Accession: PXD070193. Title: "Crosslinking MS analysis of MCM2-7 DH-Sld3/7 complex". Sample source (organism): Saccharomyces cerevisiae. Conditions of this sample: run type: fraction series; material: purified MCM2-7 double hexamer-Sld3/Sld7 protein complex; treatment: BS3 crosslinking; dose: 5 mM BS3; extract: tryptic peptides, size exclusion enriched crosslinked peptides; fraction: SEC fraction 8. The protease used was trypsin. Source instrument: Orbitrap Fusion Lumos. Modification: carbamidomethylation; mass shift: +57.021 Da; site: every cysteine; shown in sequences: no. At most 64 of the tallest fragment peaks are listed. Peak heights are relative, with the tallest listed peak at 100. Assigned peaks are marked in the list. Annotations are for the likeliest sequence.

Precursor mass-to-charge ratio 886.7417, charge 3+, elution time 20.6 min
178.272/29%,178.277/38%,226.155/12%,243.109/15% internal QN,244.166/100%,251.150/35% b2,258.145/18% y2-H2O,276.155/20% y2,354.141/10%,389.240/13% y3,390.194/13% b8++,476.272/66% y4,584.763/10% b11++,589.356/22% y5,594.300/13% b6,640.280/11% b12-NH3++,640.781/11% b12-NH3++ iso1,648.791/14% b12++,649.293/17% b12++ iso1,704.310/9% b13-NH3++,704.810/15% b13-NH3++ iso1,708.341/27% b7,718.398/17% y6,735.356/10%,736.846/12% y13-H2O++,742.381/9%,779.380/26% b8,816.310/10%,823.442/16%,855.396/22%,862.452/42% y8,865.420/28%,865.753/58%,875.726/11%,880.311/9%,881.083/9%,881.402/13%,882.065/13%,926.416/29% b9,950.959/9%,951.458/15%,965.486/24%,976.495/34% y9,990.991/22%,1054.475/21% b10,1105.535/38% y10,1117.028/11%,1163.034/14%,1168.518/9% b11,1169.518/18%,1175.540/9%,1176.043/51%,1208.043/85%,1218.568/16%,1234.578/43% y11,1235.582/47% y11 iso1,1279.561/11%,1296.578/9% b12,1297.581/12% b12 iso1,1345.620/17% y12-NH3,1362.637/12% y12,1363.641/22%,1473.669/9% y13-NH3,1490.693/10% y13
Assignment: IHTGNANAM(ox)QNQQEENGSEISIEK (99%)
Modified residues: oxidation on M9
Monoisotopic mass: 2657.1987 Da
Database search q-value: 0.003
Source protein: Minichromosome maintenance protein 5 (MCM5, P29496)
Location: 575-598
Organism: Saccharomyces cerevisiae
Termini: one end was not made by the enzyme
Order not fixed by the main ion series: I1-H2, T3-A6, G17-S18, E23-K24